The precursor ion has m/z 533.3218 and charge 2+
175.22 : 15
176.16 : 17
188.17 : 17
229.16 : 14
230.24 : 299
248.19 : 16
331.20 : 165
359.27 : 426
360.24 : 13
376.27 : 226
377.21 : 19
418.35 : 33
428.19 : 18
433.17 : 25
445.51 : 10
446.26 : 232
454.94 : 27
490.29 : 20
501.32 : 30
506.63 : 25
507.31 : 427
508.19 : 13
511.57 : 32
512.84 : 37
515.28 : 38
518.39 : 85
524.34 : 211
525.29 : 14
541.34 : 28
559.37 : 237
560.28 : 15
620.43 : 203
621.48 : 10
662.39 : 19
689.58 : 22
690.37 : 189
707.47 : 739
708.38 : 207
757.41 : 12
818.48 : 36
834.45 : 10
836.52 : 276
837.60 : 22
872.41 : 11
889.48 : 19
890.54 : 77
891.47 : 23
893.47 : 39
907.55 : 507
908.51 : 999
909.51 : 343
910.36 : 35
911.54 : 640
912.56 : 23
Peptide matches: {"[TMT6plex]-FSRSALR": "75%"}
Neutral mass: 1064.629 Da
Peaks accounted for:
175.22 : 15 ?
176.16 : 17 ?
188.17 : 17 ?
229.16 : 14 ?
230.24 : 299 ?
248.19 : 16 ?
331.20 : 165 ?
359.27 : 426 y3
360.24 : 13 y3 M+1
376.27 : 226 ?
377.21 : 19 ?
418.35 : 33 ?
428.19 : 18 ?
433.17 : 25 ?
445.51 : 10 ?
446.26 : 232 y4 or b2-H2O
454.94 : 27 ?
490.29 : 20 ?
501.32 : 30 ?
506.63 : 25 ?
507.31 : 427 ?
508.19 : 13 ?
511.57 : 32 ?
512.84 : 37 ?
515.28 : 38 ?
518.39 : 85 ?
524.34 : 211 precursor-H2O++
525.29 : 14 ?
541.34 : 28 ?
559.37 : 237 ?
560.28 : 15 ?
620.43 : 203 b3
621.48 : 10 b3 M+1
662.39 : 19 ?
689.58 : 22 ?
690.37 : 189 b4-NH3
707.47 : 739 b4
708.38 : 207 b4 M+1
757.41 : 12 ?
818.48 : 36 ?
834.45 : 10 ?
836.52 : 276 ?
837.60 : 22 ?
872.41 : 11 ?
889.48 : 19 ?
890.54 : 77 ?
891.47 : 23 ?
893.47 : 39 ?
907.55 : 507 ?
908.51 : 999 ?
909.51 : 343 ?
910.36 : 35 ?
911.54 : 640 ?
912.56 : 23 ?

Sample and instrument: Organism of origin: Homo sapiens. Recorded for this sample: fraction: 2. The sample was digested using trypsin. These are CID spectra acquired on Orbitrap Fusion Lumos. Fragment masses are of low resolution, good to about 0.5 m/z.